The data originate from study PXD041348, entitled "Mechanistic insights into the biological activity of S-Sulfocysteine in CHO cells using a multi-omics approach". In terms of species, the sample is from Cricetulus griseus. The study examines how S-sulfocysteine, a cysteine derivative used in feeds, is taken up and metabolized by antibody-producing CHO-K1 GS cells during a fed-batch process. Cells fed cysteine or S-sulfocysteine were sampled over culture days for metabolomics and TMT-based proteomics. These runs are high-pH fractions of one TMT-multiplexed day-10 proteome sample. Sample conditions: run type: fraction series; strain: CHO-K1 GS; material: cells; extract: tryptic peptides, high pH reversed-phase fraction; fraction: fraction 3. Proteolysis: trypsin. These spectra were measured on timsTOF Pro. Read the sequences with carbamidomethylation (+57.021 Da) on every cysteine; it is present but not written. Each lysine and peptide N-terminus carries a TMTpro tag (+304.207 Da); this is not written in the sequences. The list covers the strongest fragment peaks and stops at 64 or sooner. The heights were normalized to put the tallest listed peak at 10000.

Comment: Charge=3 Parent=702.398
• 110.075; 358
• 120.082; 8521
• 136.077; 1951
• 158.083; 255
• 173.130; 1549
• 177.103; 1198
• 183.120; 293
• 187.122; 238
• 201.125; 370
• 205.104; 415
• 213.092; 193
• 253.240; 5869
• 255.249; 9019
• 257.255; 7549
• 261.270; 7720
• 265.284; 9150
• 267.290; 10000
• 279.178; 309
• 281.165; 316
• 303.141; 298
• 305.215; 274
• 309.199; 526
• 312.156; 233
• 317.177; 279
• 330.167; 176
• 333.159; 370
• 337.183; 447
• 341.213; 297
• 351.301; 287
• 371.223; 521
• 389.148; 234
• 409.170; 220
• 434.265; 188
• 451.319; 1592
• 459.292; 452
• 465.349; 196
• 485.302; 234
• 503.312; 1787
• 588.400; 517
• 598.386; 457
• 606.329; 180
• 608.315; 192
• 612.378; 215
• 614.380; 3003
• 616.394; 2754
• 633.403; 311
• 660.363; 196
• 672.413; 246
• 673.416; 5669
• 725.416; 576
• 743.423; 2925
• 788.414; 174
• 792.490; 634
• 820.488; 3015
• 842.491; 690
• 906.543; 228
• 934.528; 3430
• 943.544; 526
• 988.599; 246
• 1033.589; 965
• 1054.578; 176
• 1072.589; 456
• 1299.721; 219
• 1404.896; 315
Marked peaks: 120.082 is immonium F; 136.077 is immonium Y; 305.215 is tag ion; 312.156 is int(VET-H2O); 330.167 is int(VET); 451.319 is y_1; 485.302 is b_2-H2O; 503.312 is b_2; 588.400 is a_3; 598.386 is b_3-H2O; 614.380 is y_2; 616.394 is b_3; 673.416 is b_4; 725.416 is y_3-H2O; 743.423 is y_3; 792.490 is a_5; 820.488 is b_5; 842.491 is y_4; 934.528 is b_6; 943.544 is y_5; 1033.589 is b_7; 1054.578 is y_6-H2O; 1072.589 is y_6
Best hit: PTIGFNVETVEYK (very high)
PTMs: only the fixed ones
Molecular formula: C85[13C]14H155N17[15N]4O28
Calculated mass: 2104.1702 Da
Explained intensity: 40%
Bonds covered: 11 of 12
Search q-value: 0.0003
Stretches of unproven order: P1-T2